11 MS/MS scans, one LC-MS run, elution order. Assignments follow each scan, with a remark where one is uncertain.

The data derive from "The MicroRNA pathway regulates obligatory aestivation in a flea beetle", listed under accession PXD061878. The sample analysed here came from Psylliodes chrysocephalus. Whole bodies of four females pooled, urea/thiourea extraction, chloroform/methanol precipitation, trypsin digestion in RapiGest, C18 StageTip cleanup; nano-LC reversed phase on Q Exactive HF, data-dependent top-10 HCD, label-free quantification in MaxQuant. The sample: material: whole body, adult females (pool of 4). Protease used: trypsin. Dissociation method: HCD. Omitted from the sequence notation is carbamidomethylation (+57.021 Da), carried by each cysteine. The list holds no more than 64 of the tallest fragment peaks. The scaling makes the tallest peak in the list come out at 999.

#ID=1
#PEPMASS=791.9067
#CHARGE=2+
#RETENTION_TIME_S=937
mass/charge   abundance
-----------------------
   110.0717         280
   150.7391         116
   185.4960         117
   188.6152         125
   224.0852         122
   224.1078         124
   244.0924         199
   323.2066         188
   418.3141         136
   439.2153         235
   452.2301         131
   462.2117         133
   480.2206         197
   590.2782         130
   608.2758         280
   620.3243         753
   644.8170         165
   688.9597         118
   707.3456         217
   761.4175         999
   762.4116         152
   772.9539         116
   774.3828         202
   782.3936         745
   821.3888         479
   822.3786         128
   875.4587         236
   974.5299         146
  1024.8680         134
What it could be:
#1 ENVHQVNPPKYEK with an M+1 precursor 99%
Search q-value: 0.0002
Identified fragments: 439.2153 y3 +YEK, 761.4175 y6 +PPK, 875.4587 y7 +N, 974.5299 y8 +V, 620.3243 y10 2+ +HQ, 244.0924 b2 +EN, 480.2206 b4 +VH, 608.2758 b5 +Q, 707.3456 b6 +V, 821.3888 b7 +N, 462.2117 b4-H2O, 644.8170 b11-H2O 2+, 782.3936 p-H2O 2+, 323.2066 internal-PPK, 110.0717 imm(H)

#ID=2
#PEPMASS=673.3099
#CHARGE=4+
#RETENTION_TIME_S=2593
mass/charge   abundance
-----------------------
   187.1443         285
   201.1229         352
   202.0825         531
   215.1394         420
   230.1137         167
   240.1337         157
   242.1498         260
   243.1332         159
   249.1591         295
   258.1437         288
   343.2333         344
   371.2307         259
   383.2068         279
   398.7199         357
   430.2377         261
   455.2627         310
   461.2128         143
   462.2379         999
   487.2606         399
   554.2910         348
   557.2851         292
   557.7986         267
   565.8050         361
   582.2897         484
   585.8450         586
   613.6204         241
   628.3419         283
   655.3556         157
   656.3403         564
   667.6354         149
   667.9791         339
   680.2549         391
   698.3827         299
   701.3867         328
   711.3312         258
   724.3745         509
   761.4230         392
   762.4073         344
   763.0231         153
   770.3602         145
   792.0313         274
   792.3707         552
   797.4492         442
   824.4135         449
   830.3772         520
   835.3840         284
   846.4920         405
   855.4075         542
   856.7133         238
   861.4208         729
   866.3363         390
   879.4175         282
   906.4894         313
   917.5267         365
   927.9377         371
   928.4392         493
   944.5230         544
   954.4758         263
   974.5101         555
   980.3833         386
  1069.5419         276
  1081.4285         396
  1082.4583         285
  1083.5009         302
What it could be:
#1 NSNSGGQNWRDDKFEVMYVPSMK with an M+1 precursor 85%
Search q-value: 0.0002
Identified fragments: 462.2379 y4, 724.3745 y6 +YV, 855.4075 y7 +M, 954.4758 y8 +V, 1083.5009 y9 +E, 582.2897 y14 3+, 763.0231 y19 3+, 792.0313 y20 3+ +S, 202.0825 b2 +NS, 792.3707 y20 3+ M+1

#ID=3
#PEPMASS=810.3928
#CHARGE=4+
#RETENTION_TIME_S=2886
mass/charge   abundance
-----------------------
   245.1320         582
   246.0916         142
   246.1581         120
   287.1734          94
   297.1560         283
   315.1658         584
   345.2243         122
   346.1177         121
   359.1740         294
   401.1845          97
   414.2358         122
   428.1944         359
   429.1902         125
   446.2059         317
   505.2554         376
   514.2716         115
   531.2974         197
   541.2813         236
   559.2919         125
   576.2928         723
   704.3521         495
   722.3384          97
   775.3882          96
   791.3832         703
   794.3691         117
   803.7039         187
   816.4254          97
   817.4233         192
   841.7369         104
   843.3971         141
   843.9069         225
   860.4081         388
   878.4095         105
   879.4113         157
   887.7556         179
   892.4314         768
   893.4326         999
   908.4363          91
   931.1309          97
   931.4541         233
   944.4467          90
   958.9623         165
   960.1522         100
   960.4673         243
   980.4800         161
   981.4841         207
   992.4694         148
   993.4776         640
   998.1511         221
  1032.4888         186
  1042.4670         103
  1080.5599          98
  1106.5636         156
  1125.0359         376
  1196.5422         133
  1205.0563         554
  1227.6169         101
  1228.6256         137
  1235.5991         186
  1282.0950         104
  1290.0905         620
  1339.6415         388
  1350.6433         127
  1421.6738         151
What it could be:
#1 LMNSIVGICGQFTEHKADELTTSQACVAR with an M+2 precursor 99%
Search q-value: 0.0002
Identified fragments: 246.1581 y2 +AR, 345.2243 y3 +V, 505.2554 y4 +C, 576.2928 y5 +A, 704.3521 y6 +Q, 791.3832 y7 +S, 892.4314 y8 +T, 993.4776 y9 +T, 1106.5636 y10 +L, 1235.5991 y11 +E, 1350.6433 y12 +D, 775.3882 y14 2+ +KA, 843.9069 y15 2+ +H, 958.9623 y17 2+ +TE, 1032.4888 y18 2+ +F, 1125.0359 y20 2+ +GQ, 1205.0563 y21 2+ +C, 803.7039 y21 3+, 1290.0905 y23 2+ +GI, 860.4081 y23 3+, 1339.6415 y24 2+ +V, 893.4326 y24 3+, 931.1309 y25 3+ +I, 998.1511 y27 3+ +NS, 245.1320 b2 +LM, 359.1740 b3 +N, 446.2059 b4 +S, 559.2919 b5 +I, 1421.6738 b13, 908.4363 b16 2+ +EHK, 887.7556 b24 3+, 1196.5422 y21-NH3 2+, 428.1944 b4-H2O, 541.2813 b5-H2O, 992.4694 b18-H2O 2+, 531.2974 a5, 246.0916 internal-MN, 297.1560 internal-NSI-H2O, 315.1658 internal-NSI, 346.1177 internal-CGQ, 414.2358 internal-NSIV

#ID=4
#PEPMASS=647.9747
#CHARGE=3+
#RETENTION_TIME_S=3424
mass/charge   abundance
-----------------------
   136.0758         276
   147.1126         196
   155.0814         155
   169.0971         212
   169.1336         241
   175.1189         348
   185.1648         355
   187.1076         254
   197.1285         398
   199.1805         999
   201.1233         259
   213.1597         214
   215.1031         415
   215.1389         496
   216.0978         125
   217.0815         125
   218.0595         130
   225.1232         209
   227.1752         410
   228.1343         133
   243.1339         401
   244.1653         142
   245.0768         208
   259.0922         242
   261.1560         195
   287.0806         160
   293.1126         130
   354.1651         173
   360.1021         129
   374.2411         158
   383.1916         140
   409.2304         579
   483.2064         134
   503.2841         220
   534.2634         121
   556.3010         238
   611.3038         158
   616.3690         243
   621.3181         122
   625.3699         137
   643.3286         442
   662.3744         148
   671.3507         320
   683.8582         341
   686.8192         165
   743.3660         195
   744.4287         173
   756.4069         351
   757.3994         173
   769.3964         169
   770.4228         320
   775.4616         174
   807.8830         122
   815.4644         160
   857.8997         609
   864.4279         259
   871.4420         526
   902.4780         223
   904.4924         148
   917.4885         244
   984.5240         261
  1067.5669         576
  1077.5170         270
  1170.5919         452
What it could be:
#1 VDEDDPVGEIDLSFPHR with an M+2 precursor 99%
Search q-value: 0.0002
Identified fragments: 175.1189 y1 +R, 409.2304 y3 +PH, 556.3010 y4 +F, 643.3286 y5 +S, 756.4069 y6 +L, 871.4420 y7 +D, 984.5240 y8 +I, 1170.5919 y10 +GE, 683.8582 y12 2+ +PV, 215.1031 b2 +VD, 187.1076 a2, 360.1021 internal-DED, 383.1916 internal-PVGE, 611.3038 internal-PVGEID

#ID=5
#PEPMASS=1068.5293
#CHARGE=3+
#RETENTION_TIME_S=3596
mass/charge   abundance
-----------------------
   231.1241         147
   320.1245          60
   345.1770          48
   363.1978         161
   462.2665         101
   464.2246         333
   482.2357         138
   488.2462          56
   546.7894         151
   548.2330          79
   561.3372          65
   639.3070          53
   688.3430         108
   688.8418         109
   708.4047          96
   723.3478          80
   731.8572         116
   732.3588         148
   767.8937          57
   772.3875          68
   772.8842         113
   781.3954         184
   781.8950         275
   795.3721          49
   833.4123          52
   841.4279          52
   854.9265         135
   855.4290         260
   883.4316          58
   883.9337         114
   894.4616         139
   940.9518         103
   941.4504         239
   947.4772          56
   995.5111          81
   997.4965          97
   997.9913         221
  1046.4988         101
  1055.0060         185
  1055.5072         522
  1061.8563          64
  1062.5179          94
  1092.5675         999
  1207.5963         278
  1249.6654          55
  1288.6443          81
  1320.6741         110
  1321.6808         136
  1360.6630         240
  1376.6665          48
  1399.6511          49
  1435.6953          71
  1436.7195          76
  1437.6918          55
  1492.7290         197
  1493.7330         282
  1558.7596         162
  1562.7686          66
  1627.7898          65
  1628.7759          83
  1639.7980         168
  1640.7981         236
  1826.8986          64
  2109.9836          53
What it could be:
#1 TDKHPPKN[+0.9840]WGDVSVFGDLDPTGEFVVSTR with an M+2 precursor 55%
#2 TDKHPPKNWGDVSVFGDLDPTGEFVVSTR with an M+3 precursor 30%
Deamidation and a 13C precursor both add about 1 Da.
Identified fragments for the first candidate: 363.1978 y3 +STR, 462.2665 y4 +V, 561.3372 y5 +V, 708.4047 y6 +F, 894.4616 y8 +GE, 995.5111 y9 +T, 1092.5675 y10 +P, 546.7894 y10 2+, 1207.5963 y11 +D, 1320.6741 y12 +L, 1435.6953 y13 +D, 1492.7290 y14 +G, 1639.7980 y15 +F, 1360.6630 y25 2+, 345.1770 b3 +TDK, 482.2357 b4 +H, 639.3070 b11 2+, 1376.6665 b12 +V, 688.8418 b12 2+, 732.3588 b13 2+ +S, 1562.7686 b14 +V, 781.8950 b14 2+, 855.4290 b15 2+ +F, 883.9337 b16 2+ +G, 941.4504 b17 2+ +D, 997.9913 b18 2+ +L, 2109.9836 b19 +D, 1055.5072 b19 2+, 464.2246 b4-H2O, 723.3478 b13-H2O 2+, 772.8842 b14-H2O 2+, 1046.4988 b19-H2O 2+, 1061.8563 p-H2O 3+, 320.1245 internal-FGD, 1321.6808 y12 M+1, 1493.7330 y14 M+1, 1640.7981 y15 M+1

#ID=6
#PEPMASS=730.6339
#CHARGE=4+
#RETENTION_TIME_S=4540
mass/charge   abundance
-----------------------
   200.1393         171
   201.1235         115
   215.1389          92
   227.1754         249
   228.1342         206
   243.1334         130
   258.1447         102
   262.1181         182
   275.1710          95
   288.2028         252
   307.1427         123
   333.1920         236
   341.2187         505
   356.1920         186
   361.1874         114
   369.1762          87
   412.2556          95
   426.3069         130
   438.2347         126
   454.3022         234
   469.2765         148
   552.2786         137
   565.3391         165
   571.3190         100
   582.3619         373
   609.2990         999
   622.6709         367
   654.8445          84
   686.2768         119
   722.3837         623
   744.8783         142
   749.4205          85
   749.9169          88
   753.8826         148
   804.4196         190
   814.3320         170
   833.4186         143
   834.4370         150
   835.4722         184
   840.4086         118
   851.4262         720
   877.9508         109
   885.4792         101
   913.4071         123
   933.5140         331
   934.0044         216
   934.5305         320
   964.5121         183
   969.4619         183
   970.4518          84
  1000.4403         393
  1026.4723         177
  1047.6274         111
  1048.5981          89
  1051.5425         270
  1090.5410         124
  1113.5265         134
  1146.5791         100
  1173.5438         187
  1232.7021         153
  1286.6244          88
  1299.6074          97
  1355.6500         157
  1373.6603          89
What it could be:
#1 LLNLQPEDKEQLEGFLSIELGNYQK with an M+1 precursor 99%
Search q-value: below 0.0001
Identified fragments: 275.1710 y2 +QK, 438.2347 y3 +Y, 552.2786 y4 +N, 609.2990 y5 +G, 722.3837 y6 +L, 851.4262 y7 +E, 964.5121 y8 +I, 1051.5425 y9 +S, 227.1754 b2 +LL, 341.2187 b3 +N, 454.3022 b4 +L, 582.3619 b5 +Q, 654.8445 b11 2+, 804.4196 b14 2+ +LEG, 877.9508 b15 2+ +F, 258.1447 y2-NH3, 833.4186 y7-H2O, 565.3391 b5-NH3, 426.3069 a4, 200.1393 internal-LN-CO, 201.1235 internal-LS, 215.1389 internal-LE-CO, 228.1342 internal-LN, 243.1334 internal-LE, 356.1920 internal-NLQ, 469.2765 internal-LNLQ

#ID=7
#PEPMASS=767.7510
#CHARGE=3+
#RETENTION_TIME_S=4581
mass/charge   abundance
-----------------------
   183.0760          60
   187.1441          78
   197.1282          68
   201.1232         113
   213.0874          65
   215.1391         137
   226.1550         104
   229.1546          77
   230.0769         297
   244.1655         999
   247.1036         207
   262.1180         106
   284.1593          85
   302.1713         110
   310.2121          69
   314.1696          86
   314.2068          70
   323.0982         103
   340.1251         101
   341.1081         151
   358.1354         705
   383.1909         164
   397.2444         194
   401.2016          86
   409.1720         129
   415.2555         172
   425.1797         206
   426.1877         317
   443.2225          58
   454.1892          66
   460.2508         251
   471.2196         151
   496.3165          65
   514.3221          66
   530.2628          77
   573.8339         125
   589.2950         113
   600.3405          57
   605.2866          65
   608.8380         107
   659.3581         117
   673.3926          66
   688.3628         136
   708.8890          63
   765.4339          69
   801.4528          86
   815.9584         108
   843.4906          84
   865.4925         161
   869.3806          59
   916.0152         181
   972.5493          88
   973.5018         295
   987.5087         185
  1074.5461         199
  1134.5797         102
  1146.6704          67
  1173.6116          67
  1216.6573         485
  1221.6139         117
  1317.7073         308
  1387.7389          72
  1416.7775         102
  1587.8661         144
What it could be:
#1 NN[+0.9840]QISLTLVTPFEGLSVKDPK 70%
#2 N[+0.9840]NQISLTLVTPFEGLSVKDPK 25%
These differ only in where the modification sits.
Identified fragments for the first candidate: 244.1655 y2 +PK, 673.3926 y6, 843.4906 y8 +GL, 972.5493 y9 +E, 1216.6573 y11 +PF, 608.8380 y11 2+, 1317.7073 y12 +T, 659.3581 y12 2+, 1416.7775 y13 +V, 708.8890 y13 2+, 765.4339 y14 2+ +L, 815.9584 y15 2+ +T, 916.0152 y17 2+ +SL, 230.0769 b2 +NN[+0.9840], 358.1354 b3 +Q, 471.2196 b4 +I, 226.1550 y2-H2O, 340.1251 b3-H2O, 341.1081 b3-NH3, 454.1892 b4-NH3, 443.2225 a4, 187.1441 internal-LT-CO, 197.1282 internal-LT-H2O, 201.1232 internal-IS, 213.0874 internal-DP, 215.1391 internal-LT, 284.1593 internal-SLT-H2O, 302.1713 internal-SLT, 314.2068 internal-ISL, 415.2555 internal-ISLT

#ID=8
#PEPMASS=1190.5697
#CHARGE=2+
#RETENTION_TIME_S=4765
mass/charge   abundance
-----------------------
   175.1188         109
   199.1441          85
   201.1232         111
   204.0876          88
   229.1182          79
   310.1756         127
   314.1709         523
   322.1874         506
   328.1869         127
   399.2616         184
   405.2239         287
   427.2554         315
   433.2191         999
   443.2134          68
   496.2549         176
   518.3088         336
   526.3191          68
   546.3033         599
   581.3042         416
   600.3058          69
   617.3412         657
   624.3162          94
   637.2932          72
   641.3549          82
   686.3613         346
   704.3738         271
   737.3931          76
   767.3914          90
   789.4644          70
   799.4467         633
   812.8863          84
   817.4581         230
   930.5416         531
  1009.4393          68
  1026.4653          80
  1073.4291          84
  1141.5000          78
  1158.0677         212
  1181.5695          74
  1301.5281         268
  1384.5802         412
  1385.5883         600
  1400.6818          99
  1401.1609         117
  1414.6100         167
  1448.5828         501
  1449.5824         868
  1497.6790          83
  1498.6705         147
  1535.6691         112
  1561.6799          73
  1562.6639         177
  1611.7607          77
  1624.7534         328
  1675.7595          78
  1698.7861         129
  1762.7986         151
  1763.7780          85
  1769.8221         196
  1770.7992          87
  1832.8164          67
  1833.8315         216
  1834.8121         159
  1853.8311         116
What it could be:
#1 VVDIVDNPLLCDCELQWYK with an M+1 precursor 98%
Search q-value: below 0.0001
Identified fragments: 310.1756 y2 +YK, 496.2549 y3 +W, 624.3162 y4 +Q, 737.3931 y5 +L, 1026.4653 y7 +CE, 1141.5000 y8 +D, 1301.5281 y9 +C, 1414.6100 y10 +L, 1624.7534 y12 +PL, 812.8863 y12 2+, 1853.8311 y14 +DN, 199.1441 b2 +VV, 314.1709 b3 +D, 427.2554 b4 +I, 526.3191 b5 +V, 641.3549 b6 +D, 1009.4393 y7-NH3, 399.2616 a4, 1181.5695 p-NH3 2+

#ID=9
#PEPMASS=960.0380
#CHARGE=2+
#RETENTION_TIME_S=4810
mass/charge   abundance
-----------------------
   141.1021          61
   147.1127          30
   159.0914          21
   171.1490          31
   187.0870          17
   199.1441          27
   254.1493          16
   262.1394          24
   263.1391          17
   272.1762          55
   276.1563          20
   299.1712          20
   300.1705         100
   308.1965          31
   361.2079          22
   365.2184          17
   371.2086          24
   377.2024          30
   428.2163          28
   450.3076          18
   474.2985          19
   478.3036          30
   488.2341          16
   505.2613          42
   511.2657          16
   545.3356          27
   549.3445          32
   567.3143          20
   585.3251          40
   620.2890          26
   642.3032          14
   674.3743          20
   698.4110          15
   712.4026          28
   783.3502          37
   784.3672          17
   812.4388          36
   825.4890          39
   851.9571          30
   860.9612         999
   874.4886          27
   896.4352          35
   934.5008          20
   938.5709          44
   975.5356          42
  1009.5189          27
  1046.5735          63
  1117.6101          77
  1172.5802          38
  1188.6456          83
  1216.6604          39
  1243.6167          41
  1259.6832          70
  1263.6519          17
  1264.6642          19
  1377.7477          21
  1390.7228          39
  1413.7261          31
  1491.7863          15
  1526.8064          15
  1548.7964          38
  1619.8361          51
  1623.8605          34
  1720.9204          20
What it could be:
#1 VVPPLGLAYIIYDQTEK 90%
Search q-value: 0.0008
Specificity: one end was not made by the enzyme
Identified fragments: 147.1127 y1 +K, 276.1563 y2 +E, 377.2024 y3 +T, 505.2613 y4 +Q, 620.2890 y5 +D, 783.3502 y6 +Y, 896.4352 y7 +I, 1009.5189 y8 +I, 1172.5802 y9 +Y, 1243.6167 y10 +A, 1413.7261 y12 +GL, 1526.8064 y13 +L, 1623.8605 y14 +P, 812.4388 y14 2+, 1720.9204 y15 +P, 860.9612 y15 2+, 199.1441 b2 +VV, 488.2341 y4-NH3, 851.9571 y15-H2O 2+, 171.1490 a2, 308.1965 internal-PPL, 365.2184 internal-PPLG, 478.3036 internal-PPLGL

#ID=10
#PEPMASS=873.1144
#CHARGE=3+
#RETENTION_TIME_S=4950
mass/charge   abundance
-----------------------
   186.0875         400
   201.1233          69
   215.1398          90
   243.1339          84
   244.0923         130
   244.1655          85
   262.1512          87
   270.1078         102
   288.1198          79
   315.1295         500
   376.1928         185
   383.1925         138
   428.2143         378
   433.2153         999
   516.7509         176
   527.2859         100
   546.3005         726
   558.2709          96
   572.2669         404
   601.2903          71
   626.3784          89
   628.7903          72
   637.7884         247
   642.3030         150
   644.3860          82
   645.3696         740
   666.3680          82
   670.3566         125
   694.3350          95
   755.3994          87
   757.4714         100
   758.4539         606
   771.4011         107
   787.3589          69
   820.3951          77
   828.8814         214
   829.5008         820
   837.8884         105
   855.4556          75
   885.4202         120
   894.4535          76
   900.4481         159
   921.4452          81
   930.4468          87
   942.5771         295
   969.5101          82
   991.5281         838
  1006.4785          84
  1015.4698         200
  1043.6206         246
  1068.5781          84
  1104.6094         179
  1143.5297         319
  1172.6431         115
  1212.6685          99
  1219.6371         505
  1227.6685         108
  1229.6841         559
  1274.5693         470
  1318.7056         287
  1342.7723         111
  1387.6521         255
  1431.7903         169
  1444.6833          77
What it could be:
#1 VADRDLTEDQMIGETLALVLGNSR with an M+1 precursor 99%
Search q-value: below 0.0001
Identified fragments: 262.1512 y2 +SR, 376.1928 y3 +N, 433.2153 y4 +G, 546.3005 y5 +L, 645.3696 y6 +V, 758.4539 y7 +L, 829.5008 y8 +A, 942.5771 y9 +L, 1043.6206 y10 +T, 1229.6841 y12 +GE, 1342.7723 y13 +I, 670.3566 b6, 771.4011 b7 +T, 900.4481 b8 +E, 1015.4698 b9 +D, 1143.5297 b10 +Q, 572.2669 b10 2+, 1274.5693 b11 +M, 637.7884 b11 2+, 1387.6521 b12 +I, 694.3350 b12 2+, 1444.6833 b13 +G, 787.3589 b14 2+ +E, 837.8884 b15 2+ +T, 1212.6685 y12-NH3, 628.7903 b11-H2O 2+, 828.8814 b15-H2O 2+, 885.4202 b16-H2O 2+, 921.4452 b17-NH3 2+, 215.1398 internal-LT, 244.0923 internal-DQ, 270.1078 internal-GET-H2O, 288.1198 internal-GET

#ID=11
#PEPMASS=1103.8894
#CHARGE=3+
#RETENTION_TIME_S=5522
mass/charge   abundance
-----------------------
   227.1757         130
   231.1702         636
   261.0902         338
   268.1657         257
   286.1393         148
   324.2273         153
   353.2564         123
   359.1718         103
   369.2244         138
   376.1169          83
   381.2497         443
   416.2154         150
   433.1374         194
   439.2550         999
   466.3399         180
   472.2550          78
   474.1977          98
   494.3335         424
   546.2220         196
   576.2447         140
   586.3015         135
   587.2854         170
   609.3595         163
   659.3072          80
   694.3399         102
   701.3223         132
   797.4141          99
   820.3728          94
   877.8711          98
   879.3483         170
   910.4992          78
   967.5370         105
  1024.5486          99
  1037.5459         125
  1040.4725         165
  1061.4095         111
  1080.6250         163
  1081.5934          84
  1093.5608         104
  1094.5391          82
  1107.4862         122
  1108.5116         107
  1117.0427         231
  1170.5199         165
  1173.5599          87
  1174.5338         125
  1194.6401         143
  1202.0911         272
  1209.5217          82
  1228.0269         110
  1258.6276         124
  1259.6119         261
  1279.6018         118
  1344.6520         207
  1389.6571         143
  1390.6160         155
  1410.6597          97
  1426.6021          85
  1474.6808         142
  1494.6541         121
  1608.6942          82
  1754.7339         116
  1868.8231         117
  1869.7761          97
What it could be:
#1 GLPLIDPNFINPSQMHLPSDSEIGDM[+15.9949]EIIV with an M+2 precursor 85%
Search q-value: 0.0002
Identified fragments: 231.1702 y2 +IV, 268.1657 b3 +GLP, 381.2497 b4 +L, 494.3335 b5 +I, 609.3595 b6 +D, 1202.0911 b22 2+, 1258.6276 b23 2+ +I, 1344.6520 b25 2+ +GD, 353.2564 a4, 466.3399 a5, 286.1393 internal-IGD, 324.2273 internal-LPL, 359.1718 internal-PNF, 439.2550 internal-PLID, 472.2550 internal-PNFI, 474.1977 internal-DPNF, 586.3015 internal-PNFIN